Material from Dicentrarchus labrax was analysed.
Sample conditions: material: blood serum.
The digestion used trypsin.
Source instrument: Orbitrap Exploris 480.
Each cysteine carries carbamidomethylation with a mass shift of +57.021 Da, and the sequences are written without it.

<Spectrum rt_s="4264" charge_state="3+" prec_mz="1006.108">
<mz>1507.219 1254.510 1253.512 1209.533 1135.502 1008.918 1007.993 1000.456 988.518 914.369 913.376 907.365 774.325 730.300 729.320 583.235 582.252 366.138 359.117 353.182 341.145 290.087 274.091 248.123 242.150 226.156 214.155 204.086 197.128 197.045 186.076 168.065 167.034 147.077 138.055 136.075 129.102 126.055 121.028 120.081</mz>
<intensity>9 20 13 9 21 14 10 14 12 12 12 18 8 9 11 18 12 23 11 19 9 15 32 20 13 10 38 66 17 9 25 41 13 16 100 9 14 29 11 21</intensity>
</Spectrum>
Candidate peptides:
- QIQDDFPGVPTHLDSAVECPKGECMAD | tentative
Marked peaks: 907.365 -> y8 | 1008.918 -> y18++ | 1135.502 -> y21++ +PGV | 242.150 -> b2 +QI | 1000.456 -> b9 | 353.182 -> b3-NH3 | 582.252 -> b5-H2O | 583.235 -> b5-NH3 | 729.320 -> b6-H2O | 730.300 -> b6-NH3 | 214.155 -> a2 | 359.117 -> QDD internal | 120.081 -> imm F